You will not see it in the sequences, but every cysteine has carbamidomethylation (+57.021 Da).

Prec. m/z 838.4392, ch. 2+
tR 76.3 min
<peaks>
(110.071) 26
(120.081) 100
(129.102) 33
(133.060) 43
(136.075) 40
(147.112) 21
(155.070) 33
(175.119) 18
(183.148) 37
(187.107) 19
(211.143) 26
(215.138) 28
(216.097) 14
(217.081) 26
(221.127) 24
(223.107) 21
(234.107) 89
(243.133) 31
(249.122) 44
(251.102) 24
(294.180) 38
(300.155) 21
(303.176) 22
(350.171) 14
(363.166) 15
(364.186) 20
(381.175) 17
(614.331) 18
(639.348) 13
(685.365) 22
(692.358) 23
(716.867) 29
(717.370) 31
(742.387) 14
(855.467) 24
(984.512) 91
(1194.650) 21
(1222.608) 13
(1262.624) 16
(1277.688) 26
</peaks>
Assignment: SYLIHAGLEPLTFTN, almost certain, 99%
PTMs: none
Precursor mass error: +1.3 ppm
Source protein: Supervillin (SVIL, O95425)
Residues: 2103-2117
Organism: Homo sapiens
Precursor neutral mass: 1674.864 Da
Termini: one end was not made by the enzyme
Annotation:
mz,ion
110.071,immonium H
120.081,immonium F
133.060,y1
136.075,immonium Y
183.148,internal PL-CO
211.143,internal PL
215.138,internal LT
216.097,y2-H2O
217.081,y2-NH3
221.127,internal TF-CO
223.107,a2
234.107,y2
243.133,internal LE
249.122,internal TF
251.102,b2
300.155,internal GLE
350.171,internal TFT
363.166,y3-H2O
364.186,b3
381.175,y3
614.331,b5
639.348,b12-H2O^2+
685.365,b6
692.358,y6
742.387,b7
855.467,b8
984.512,b9
1194.650,b11
1277.688,b12-H2O

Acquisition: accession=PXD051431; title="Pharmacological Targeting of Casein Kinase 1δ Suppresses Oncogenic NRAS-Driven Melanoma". organism=Homo sapiens. Experimental condition: material: cells; treatment: bait: FLAG-S-USP46; extract: tandem affinity purification (anti-FLAG then S-protein). Protease for the digest: trypsin. MS2 spectra: HCD, acquired on Q Exactive.